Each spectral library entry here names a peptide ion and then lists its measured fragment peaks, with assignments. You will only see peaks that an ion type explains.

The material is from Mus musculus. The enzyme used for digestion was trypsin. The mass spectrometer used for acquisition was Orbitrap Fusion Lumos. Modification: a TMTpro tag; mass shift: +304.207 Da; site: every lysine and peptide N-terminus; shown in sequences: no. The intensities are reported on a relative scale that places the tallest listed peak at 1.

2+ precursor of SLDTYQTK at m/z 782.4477
(136.076,0.08) (imm Y)
(305.214,0.58) (whole tag)
(392.247,0.26) (b1)
(451.320,1.00) (y1)
(505.330,0.14) (b2)
(552.368,0.52) (y2)
(620.357,0.71) (b3)
(663.405,0.09) (y3-NH3)
(680.427,0.24) (y3)
(721.405,0.26) (b4)
(843.490,0.21) (y4)
(884.469,0.24) (b5)
(944.538,0.20) (y5)
(1012.525,0.22) (b6)
(1113.581,0.13) (b7)
P(correct): 99%

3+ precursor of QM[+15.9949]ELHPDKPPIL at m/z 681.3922
(110.071,0.64) (imm H)
(305.214,0.27) (whole tag)
(342.238,0.15) (y3)
(433.273,0.23) (b1)
(439.291,1.00) (y4)
(480.251,0.08) (b5++)
(542.341,0.21) (y7++)
(645.391,0.31) (internal-PDK)
(709.351,0.37) (b3)
(758.437,0.58) (b4-CH4SO)
(794.439,0.08) (a4)
(822.435,0.37) (b4)
(871.592,0.17) (y5)
(895.497,0.29) (b5-CH4SO)
(931.499,0.18) (a5)
(952.578,0.20) (internal-PDKPPI)
(959.494,0.15) (b5)
(1083.673,0.39) (y7)
(1107.578,0.17) (b7-CH4SO)
(1847.068,0.08) (b11-CH4SO)
P(correct): 99%

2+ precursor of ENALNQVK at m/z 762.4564
(305.214,0.33) (whole tag)
(406.261,0.12) (a1)
(434.256,0.49) (b1)
(451.319,1.00) (y1)
(520.300,0.07) (a2)
(548.299,0.41) (b2)
(550.388,0.39) (y2)
(591.342,0.19) (a3)
(619.336,0.56) (b3)
(661.419,0.07) (y3-NH3)
(678.445,0.22) (y3)
(704.425,0.12) (a4)
(732.419,0.52) (b4)
(753.449,0.07) (precursor-H2O++)
(775.462,0.06) (y4-NH3)
(792.488,0.48) (y4)
(818.465,0.07) (a5)
(846.461,0.43) (b5)
(905.576,0.12) (y5)
(946.524,0.09) (a6)
(957.500,0.12) (b6-NH3)
(974.521,0.54) (b6)
(976.606,0.16) (y6)
(1056.565,0.06) (b7-NH3)
(1073.589,0.36) (b7)
(1090.650,0.14) (y7)
P(correct): 99%

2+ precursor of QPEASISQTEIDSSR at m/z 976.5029
(175.118,0.09) (y1)
(305.214,0.20) (whole tag)
(349.183,0.33) (y3)
(405.278,0.26) (a1)
(433.273,1.00) (b1)
(577.294,0.14) (y5)
(659.368,0.07) (b3)
(730.404,0.08) (b4)
(1022.480,0.11) (y9)
(1222.590,0.08) (y11)
(1293.629,0.26) (y12)
(1519.724,0.73) (y14)
P(correct): 99%